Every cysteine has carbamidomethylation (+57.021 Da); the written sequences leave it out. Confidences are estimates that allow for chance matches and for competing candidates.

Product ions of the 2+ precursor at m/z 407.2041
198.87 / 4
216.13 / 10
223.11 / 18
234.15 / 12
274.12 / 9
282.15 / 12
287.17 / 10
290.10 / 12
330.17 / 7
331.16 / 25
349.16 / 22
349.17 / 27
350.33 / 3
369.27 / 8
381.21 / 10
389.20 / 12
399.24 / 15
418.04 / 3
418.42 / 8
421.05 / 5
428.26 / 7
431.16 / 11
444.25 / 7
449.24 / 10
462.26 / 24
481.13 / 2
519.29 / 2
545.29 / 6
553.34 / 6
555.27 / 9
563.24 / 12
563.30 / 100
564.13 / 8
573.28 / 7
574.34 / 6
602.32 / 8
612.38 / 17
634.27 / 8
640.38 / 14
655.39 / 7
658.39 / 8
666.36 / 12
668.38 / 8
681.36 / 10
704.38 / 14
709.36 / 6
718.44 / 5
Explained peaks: [(234.15, "y2+ +SK"), (349.17, "y3+ +D"), (462.26, "y4+ +L"), (563.30, "y5+ +T"), (216.13, "y2-H2O+"), (331.16, "y3-H2O+"), (444.25, "y4-H2O+"), (545.29, "y5-H2O+"), (223.11, "a2+")]
Call: SYTLDSK
Conf.: confident
Other candidates: none
PTMs: none | Elemental formula: C35H56N8O14 | Theoretical neutral mass: 812.3916 Da | Intensity explained: 41% | Bonds covered: 4 of 6 | Measured neutral mass: 812.394 Da | Order not shown by the fragments: S1-Y2, S6-K7

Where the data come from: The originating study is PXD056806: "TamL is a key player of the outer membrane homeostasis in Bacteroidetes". The sample comes from Flavobacterium johnsoniae. Conditions of this sample: medium: CYE medium. Enzymatic digestion was performed using trypsin. The spectra were recorded on timsTOF Pro.